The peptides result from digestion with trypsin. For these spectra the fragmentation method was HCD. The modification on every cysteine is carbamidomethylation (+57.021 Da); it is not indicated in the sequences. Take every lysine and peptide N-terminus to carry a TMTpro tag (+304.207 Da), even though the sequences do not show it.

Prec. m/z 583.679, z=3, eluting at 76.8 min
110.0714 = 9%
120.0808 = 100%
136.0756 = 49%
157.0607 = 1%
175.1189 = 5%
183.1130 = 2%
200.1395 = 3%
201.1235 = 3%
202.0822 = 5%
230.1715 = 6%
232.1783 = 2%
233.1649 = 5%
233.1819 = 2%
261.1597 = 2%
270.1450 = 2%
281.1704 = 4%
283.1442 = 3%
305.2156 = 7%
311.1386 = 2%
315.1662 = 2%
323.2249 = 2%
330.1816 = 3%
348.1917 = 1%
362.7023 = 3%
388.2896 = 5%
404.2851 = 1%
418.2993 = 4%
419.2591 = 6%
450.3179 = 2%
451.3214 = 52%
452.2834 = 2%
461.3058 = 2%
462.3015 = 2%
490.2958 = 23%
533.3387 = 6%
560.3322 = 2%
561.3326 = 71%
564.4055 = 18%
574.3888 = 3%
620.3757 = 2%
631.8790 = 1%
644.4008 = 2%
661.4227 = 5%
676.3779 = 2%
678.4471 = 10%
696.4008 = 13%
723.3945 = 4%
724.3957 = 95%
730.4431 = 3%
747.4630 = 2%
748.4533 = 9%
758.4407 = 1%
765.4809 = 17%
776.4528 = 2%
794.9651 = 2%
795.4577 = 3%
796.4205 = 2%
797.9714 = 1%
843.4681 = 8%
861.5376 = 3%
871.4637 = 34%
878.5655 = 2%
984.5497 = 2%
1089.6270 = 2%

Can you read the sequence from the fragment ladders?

For the precursor at m/z 583.679 in charge state 3+, the neutral mass is 1748.015 Da.

For the y series, read from the C-terminus and start from water plus a proton (19.018):
y1 451.3214: +432.3036 = K(+304.21)
y2 564.4055: +113.0841 = L/I
y3 678.4471: +114.0416 = N
y4 765.4809: +87.0338 = S
y5 878.5655: +113.0846 = L/I
From the last y ion up to MH+: 870.46 = an unread stretch

b ladder, read from the N-terminal end, beginning with a proton (1.007):
b1 419.2591: +418.2518 = N with the terminal +304.21
b2 490.2958: +71.0367 = A
b3 561.3326: +71.0368 = A
b4 724.3957: +163.0631 = Y
b5 871.4637: +147.0680 = F
b6 984.5497: +113.0860 = L/I

The matching sequence is NAAYFLSNLK, which has a calculated mass of 1748.012 Da. Telling L from I takes more than these masses.

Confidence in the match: 0.99
Labelled peaks:
y(1) 451.3214
y(2) 564.4055
y(3) 678.4471
y(4) 765.4809
y(5) 878.5655
b(1) 419.2591
b(2) 490.2958
b(3) 561.3326
b(4) 724.3957
b(5) 871.4637
b(6) 984.5497
y(3)-17 661.4227
y(4)-18 747.4630
y(4)-17 748.4533
y(5)-17 861.5376
a(2) 462.3015
a(3) 533.3387
a(4) 696.4008
a(5) 843.4681
int LS-18 183.1130
int LS 201.1235
int SN 202.0822
int FL-28 233.1649
int FL 261.1597
int YF-28 283.1442
int YF 311.1386
int LSN 315.1662
int FLS-18 330.1816
int FLS 348.1917
F immonium 120.0808
Y immonium 136.0756
intact tag 305.2156